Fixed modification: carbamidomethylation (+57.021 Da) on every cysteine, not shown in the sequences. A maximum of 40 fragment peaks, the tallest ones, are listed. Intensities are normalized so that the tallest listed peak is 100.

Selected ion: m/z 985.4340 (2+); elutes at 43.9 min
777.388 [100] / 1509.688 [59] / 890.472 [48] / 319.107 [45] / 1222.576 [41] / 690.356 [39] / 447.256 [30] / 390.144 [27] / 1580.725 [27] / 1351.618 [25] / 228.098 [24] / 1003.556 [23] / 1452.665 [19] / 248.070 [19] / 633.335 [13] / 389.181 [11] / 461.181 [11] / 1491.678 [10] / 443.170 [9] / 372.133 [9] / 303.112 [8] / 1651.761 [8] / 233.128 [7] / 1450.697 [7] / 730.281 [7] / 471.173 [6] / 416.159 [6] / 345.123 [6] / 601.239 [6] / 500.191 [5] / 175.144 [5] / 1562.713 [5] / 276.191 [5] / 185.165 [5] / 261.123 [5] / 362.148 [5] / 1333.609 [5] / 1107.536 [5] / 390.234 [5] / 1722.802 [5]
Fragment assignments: [(1222.576, "y11"), (1351.618, "y12"), (1452.665, "y13"), (1509.688, "y14"), (1580.725, "y15"), (1651.761, "y16"), (1722.802, "y17"), (248.070, "b2"), (319.107, "b3"), (390.144, "b4"), (461.181, "b5"), (1333.609, "y12-H2O"), (1491.678, "y14-H2O"), (1562.713, "y15-H2O"), (372.133, "b4-H2O"), (443.170, "b5-H2O"), (500.191, "b6-H2O"), (601.239, "b7-H2O"), (730.281, "b8-H2O"), (362.148, "a4"), (303.112, "int(CAA)")]
Match: SCAAAGTECLISGWGNTKS
Certainty: 0.90
Mods: only the fixed ones
Theoretical neutral mass: 1968.8670 Da
Explained intensity: 50%
Bond coverage: 7 of 18
Taxon: Sus scrofa
Neutral mass: 1968.853 Da
Order not fixed by the main ion series: S1-C2, C9-S19

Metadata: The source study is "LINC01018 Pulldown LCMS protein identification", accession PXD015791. This one is from Homo sapiens. Sample details: strain: humanized TK-NOG mouse; material: liver tissue lysate; treatment: no RNA control pull-down; extract: biotin-RNA pull-down eluate. The peptides result from digestion with trypsin. Data were collected with HCD fragmentation on Orbitrap Fusion Lumos.